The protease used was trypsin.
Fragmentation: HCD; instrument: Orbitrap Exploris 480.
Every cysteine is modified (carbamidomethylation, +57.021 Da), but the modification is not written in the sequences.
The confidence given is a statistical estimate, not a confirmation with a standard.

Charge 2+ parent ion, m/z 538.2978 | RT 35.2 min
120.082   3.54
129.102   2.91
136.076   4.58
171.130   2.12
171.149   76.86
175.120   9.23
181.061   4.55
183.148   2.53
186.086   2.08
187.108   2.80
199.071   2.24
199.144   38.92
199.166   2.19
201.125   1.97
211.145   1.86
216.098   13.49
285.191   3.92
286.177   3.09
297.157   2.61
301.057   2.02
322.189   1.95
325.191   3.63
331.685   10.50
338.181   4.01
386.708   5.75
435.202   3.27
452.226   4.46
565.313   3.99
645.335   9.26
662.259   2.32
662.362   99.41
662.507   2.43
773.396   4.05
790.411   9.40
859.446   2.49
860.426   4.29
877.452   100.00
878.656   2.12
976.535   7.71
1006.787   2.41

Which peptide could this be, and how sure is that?
VVSQPLNYR (confident, 99%)

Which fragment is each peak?
  175.120 y1
  338.181 y2
  452.226 y3
  565.313 y4
  662.362 y5
  331.685 y5++
  790.411 y6
  877.452 y7
  976.535 y8
  199.144 b2
  286.177 b3
  435.202 y3-NH3
  645.335 y5-NH3
  773.396 y6-NH3
  859.446 y7-H2O
  860.426 y7-NH3
  171.149 a2
  183.148 internal PL-CO
  187.108 internal VS
  211.145 internal PL
  216.098 internal SQ
  136.076 imm Y

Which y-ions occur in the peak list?
y1, y2, y3, y4, y5, y6, y7 and y8.

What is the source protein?
4-trimethylaminobutyraldehyde dehydrogenase (ALDH9A1, P49189), residues 7 to 15.

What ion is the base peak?
m/z 877.452, ion y7, the last 7 residues (SQPLNYR), charge 1+.

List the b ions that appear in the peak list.
b2 and b3.